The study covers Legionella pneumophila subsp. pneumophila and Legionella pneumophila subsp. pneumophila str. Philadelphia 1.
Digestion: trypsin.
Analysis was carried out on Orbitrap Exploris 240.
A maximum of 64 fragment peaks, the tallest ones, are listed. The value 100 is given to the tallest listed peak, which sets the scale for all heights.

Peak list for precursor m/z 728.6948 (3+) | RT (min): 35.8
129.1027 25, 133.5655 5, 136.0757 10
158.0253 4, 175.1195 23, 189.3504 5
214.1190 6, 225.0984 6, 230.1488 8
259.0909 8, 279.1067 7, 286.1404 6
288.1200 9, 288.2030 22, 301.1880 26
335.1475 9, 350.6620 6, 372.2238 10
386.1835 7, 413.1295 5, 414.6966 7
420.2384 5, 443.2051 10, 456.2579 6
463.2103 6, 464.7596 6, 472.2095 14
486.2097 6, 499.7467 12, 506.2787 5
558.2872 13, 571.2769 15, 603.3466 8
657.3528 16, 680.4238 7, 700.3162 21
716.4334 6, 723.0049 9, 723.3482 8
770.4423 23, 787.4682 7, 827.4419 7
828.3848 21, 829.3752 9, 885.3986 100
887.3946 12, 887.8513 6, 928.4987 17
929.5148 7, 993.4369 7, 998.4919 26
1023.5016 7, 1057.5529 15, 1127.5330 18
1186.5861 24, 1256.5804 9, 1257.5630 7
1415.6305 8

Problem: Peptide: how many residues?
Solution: Its length is 21 residues.

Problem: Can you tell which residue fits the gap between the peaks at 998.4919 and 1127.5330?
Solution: The residue mass of glutamate (E) is 129.0426, which matches the gap of 129.0411.

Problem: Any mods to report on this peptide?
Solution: Yes, the peptide bears carbamidomethylation on C20.

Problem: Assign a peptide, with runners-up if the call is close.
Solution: KAATGEVISAEELGGAEVHC[Carbamidomethyl]R
Est. probability: 99%

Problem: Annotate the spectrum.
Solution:
  175.1195 y1+
  335.1475 y2+
  472.2095 y3+
  571.2769 y4+
  286.1404 y4++
  700.3162 y5+
  350.6620 y5++
  386.1835 y6++
  828.3848 y7+
  414.6966 y7++
  885.3986 y8+
  443.2051 y8++
  998.4919 y9+
  499.7467 y9++
  1127.5330 y10+
  1256.5804 y11+
  372.2238 b4+
  558.2872 b6+
  657.3528 b7+
  770.4423 b8+
  928.4987 b10+
  464.7596 b10++
  1057.5529 b11+
  1186.5861 b12+
  420.2384 b9-H2O++
  259.0909 internal EE
  288.1200 internal TGE

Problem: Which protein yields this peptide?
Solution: Propionyl CoA carboxylase beta subunit (lpg1827, Q5ZUH1, Legionella pneumophila), residues 220 to 240.